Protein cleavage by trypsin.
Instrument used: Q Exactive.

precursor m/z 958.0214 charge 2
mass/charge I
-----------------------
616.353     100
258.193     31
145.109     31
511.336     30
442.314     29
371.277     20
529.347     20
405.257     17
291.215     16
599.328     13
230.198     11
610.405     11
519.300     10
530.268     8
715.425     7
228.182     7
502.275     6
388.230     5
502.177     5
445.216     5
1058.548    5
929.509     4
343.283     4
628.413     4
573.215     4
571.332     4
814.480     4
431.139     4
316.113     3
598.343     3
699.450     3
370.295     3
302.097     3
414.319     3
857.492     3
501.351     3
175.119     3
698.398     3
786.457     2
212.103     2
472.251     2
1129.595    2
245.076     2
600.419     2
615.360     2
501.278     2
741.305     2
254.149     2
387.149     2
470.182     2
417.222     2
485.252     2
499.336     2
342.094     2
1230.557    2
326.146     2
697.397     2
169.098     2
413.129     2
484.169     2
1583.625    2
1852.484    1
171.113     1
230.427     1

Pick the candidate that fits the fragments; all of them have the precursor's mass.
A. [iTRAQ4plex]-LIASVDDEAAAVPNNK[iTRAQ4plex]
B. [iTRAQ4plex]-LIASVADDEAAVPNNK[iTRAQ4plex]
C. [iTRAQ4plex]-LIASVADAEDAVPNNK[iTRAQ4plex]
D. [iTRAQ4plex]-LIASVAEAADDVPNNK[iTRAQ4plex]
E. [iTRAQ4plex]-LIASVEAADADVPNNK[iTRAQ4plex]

It's B: [iTRAQ4plex]-LIASVADDEAAVPNNK[iTRAQ4plex]. Matched ions (b and y): 14 for A, 17 for B, 14 for C, 11 for D and 10 for E.

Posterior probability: 99%
Interpreted peaks: 616.353 y4, 258.193 b1, 145.109 cleaved tag, 511.336 b4-H2O, 442.314 b3, 371.277 b2, 529.347 b4, 405.257 y2, 291.215 y1, 599.328 y4-NH3, 230.198 a1, 610.405 b5-H2O, 519.300 y3, 715.425 y5, 502.275 y3-NH3, 388.230 y2-NH3, 1058.548 b9, 929.509 b8, 343.283 a2, 628.413 b5, 814.480 b7, 431.139 int(ADDE), 316.113 int(DEA), 598.343 y4-H2O, 699.450 b6, 302.097 int(ADD), 414.319 a3, 857.492 y7, 501.351 a4, 698.398 y5-NH3, 786.457 y6, 212.103 int(PN), 1129.595 b10, 245.076 int(DE), 600.419 a5, 387.149 int(DEAA), 326.146 int(PNN), 171.113 int(VA)